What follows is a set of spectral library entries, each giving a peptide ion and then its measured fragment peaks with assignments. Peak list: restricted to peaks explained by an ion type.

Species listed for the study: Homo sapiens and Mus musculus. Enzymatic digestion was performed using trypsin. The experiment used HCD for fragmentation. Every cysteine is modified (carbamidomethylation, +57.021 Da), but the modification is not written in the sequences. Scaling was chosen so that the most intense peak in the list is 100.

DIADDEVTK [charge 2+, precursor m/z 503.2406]
129.102 24 y1-H2O
130.086 13 y1-NH3
147.113 23 y1
201.123 100 a2
229.119 11 b2
248.161 10 y2
706.330 8 y6
777.361 51 y7
Posterior probability: 99%

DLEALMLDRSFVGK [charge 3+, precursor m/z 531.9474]
120.081 6 F immonium
129.102 10 y1-H2O
130.086 5 y1-NH3
147.113 11 y1
157.134 5 internal AL-CO
173.093 5 internal EA-CO
185.129 4 internal AL
186.124 5 y2-H2O
201.089 9 internal EA
201.123 100 a2
204.134 26 y2
229.118 21 b2
303.200 5 y3
314.170 7 internal LEA
358.161 4 b3
461.262 5 y8^2+
526.781 12 y9^2+
583.321 14 y10^2+
618.844 17 y11^2+
674.362 9 y12-H2O^2+
683.364 24 y12^2+
693.404 4 y6
808.425 8 y7
921.517 16 y8
1035.525 3 y9-NH3
1052.553 17 y9
1144.581 3 b10
1165.643 4 y10
Posterior probability: 99%